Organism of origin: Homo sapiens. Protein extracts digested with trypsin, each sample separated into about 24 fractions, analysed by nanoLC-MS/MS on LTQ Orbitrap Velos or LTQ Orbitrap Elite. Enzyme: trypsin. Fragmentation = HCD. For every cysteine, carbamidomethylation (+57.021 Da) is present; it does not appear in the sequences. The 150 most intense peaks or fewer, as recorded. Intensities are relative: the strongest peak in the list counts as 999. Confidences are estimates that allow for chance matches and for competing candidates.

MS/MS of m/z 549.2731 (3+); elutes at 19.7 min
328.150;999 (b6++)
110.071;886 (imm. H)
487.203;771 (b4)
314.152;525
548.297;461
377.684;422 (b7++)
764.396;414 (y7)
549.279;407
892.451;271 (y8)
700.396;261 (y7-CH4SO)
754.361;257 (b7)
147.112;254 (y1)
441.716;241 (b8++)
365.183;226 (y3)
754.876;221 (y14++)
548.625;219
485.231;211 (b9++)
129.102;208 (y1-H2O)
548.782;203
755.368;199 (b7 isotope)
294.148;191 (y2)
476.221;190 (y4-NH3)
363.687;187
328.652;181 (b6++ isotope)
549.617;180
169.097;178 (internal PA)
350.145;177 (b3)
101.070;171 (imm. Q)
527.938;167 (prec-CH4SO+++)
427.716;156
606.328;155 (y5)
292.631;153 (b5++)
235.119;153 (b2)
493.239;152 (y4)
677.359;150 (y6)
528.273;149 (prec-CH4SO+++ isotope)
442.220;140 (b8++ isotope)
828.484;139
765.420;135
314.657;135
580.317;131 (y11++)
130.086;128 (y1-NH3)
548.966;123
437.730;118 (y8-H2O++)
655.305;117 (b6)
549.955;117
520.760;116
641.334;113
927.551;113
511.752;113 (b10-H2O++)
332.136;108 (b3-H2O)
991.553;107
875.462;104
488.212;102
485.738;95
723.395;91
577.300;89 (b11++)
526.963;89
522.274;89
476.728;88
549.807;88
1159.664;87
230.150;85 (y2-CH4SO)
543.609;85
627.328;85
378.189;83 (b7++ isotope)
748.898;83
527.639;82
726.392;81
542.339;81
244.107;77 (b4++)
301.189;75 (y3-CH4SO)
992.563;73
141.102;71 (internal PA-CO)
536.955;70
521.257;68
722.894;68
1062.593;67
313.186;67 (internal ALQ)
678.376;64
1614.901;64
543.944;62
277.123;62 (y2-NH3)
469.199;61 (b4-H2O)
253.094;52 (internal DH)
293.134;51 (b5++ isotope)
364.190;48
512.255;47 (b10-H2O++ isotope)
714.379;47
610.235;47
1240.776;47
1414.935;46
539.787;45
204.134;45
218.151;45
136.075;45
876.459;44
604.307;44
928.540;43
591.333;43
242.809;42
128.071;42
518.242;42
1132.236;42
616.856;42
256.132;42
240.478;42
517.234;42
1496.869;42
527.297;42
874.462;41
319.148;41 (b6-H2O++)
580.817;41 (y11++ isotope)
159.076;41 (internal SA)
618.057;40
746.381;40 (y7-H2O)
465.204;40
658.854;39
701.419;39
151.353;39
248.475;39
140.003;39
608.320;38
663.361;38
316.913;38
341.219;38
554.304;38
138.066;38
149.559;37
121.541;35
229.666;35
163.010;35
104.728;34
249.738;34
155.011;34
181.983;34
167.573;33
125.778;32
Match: HPDHPAVQSALQAM(ox)K (secure)
Formula: C70H112N22O22S | Explained intensity: 58% | Protein: Phosphatidylinositol 3,4,5-trisphosphate-dependent Rac exchanger 1 protein (PREX1, Q8TCU6) | Organism: Homo sapiens | Measured neutral mass: 1644.797 Da | Order not fixed by the main ion series: none